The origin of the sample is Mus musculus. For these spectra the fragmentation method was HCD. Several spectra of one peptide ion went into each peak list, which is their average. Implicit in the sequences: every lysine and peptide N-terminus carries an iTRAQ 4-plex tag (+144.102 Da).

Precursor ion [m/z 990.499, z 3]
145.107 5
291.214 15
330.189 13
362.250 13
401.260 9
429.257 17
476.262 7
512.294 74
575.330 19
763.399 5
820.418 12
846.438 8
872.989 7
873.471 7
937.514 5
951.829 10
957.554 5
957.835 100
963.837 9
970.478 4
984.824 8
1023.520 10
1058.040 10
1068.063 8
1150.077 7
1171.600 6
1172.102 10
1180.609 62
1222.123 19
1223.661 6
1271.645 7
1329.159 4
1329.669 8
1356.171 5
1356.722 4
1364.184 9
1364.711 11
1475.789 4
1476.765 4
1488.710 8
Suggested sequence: ANVT[+79.9663]PQSSSELRPTTTAALGSGQEAK (0.85)
Modifications: phosphorylation on T4
Formula: C115[13C]6H206N35[15N]2O47P
Bonds covered: 11 of 25
Order taken from the database: A1-N2, P5-Q6, L11-R12, P13-L19, S21-E24
Fragment assignments: whole tag = 145.107, y(1) = 291.214, b(2) = 330.189, y(2) = 362.250, a(3) = 401.260, b(3) = 429.257, b(4)-H3PO4 = 512.294, y(6) = 763.399, y(7) = 820.418, y(16)^2 = 872.989, y(17)^2 = 937.514, p-H3PO4^3 = 957.835, p-NH3^3 = 984.824, y(20)^2 = 1068.063, y(22)-H2O^2 = 1171.600, y(22)-NH3^2 = 1172.102, y(22)^2 = 1180.609, y(23)-H3PO4^2 = 1222.123, y(24)-H3PO4^2 = 1271.645, y(14) = 1475.789